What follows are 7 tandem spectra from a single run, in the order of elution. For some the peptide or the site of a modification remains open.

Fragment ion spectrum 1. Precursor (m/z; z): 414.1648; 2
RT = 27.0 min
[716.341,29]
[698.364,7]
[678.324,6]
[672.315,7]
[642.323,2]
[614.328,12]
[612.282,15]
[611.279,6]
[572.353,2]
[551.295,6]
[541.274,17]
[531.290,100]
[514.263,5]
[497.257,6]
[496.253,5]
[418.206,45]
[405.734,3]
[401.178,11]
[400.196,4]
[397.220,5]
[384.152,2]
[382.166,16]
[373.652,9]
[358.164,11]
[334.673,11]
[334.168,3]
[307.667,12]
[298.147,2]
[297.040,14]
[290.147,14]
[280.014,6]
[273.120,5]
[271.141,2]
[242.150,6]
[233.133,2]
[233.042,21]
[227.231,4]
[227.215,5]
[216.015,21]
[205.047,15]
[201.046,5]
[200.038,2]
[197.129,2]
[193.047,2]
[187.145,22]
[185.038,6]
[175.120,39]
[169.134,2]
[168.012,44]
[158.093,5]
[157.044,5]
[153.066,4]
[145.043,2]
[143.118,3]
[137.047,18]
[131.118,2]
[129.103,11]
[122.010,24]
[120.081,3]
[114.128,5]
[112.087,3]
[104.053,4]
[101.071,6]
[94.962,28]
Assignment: unidentified

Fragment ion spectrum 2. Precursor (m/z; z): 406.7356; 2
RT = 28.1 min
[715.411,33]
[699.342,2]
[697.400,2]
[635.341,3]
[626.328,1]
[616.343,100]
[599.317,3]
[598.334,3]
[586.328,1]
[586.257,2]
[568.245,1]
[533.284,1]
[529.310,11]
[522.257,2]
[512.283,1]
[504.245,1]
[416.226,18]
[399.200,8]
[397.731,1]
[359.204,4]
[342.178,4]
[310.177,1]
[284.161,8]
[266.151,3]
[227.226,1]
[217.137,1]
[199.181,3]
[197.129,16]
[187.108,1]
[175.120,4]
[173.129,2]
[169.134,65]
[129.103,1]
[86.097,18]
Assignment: not identified

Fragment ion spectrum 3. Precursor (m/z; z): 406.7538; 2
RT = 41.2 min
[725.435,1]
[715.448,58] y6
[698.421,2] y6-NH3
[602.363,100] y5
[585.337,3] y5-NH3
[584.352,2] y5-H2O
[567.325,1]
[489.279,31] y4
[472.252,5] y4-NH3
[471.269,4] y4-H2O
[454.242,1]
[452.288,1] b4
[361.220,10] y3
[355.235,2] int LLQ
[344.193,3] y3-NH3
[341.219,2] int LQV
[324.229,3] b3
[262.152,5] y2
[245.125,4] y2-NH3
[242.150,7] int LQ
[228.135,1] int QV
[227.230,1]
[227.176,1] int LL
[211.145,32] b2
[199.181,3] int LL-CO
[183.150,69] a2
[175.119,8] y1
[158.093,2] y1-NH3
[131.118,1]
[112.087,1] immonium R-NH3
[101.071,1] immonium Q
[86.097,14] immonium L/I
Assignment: PLLQVSR
Match confidence: 90%
Elemental formula: C36H65N11O10
Order taken from the database: none

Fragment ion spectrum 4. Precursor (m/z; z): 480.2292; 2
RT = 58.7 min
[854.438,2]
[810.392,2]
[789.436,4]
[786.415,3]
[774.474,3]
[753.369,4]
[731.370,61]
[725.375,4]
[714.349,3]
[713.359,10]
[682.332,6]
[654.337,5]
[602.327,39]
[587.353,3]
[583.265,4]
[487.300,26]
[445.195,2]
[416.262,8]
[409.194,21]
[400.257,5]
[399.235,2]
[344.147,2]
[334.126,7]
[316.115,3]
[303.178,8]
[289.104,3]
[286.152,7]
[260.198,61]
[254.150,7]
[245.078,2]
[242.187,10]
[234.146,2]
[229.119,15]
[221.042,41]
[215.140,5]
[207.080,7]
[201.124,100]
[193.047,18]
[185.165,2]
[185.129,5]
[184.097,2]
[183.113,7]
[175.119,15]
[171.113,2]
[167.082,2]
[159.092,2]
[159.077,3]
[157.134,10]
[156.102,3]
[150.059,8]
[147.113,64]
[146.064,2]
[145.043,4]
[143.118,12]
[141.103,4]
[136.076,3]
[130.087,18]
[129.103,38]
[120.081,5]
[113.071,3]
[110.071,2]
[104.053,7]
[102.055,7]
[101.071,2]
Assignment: not identified

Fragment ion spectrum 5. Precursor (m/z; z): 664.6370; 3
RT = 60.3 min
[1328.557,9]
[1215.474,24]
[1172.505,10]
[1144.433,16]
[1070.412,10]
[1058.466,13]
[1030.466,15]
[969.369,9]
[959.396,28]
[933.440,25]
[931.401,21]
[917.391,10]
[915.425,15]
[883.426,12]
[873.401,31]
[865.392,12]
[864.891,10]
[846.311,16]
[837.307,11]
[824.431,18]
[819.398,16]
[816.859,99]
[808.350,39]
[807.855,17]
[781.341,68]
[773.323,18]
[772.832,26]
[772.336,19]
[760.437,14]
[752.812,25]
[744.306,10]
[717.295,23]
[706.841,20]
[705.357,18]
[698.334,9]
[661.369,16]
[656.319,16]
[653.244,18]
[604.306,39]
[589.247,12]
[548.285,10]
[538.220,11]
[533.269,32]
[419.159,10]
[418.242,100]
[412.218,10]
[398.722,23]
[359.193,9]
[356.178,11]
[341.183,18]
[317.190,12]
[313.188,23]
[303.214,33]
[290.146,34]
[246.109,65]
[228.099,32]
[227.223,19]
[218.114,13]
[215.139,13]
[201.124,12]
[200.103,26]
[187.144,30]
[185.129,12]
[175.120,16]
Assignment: unidentified

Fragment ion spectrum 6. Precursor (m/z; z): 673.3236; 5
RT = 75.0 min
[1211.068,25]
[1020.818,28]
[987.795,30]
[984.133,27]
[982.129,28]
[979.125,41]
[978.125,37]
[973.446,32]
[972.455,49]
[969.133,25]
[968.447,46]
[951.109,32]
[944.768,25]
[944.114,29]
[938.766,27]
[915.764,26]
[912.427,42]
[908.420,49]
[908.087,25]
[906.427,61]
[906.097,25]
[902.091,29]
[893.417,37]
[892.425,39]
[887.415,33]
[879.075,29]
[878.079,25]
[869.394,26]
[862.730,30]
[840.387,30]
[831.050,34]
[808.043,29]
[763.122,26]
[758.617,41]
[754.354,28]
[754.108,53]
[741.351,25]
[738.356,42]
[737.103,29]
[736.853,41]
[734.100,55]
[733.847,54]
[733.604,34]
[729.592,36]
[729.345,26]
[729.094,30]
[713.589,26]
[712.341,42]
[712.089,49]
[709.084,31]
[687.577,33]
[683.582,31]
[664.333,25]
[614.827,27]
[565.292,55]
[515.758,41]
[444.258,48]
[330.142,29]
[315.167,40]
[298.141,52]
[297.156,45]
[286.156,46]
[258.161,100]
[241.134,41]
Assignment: not identified

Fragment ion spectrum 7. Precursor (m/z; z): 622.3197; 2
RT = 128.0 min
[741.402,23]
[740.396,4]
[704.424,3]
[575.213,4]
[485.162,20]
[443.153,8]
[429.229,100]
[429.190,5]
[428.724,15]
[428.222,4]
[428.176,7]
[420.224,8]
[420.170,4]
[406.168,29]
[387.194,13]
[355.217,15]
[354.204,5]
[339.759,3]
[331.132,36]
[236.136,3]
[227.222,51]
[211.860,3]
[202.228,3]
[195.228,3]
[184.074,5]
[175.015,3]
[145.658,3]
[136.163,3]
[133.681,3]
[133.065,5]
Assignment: unknown

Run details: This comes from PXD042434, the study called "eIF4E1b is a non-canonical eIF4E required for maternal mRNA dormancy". Organism: Danio rerio. Proteins were digested with trypsin. Tandem mass spectra were obtained by HCD.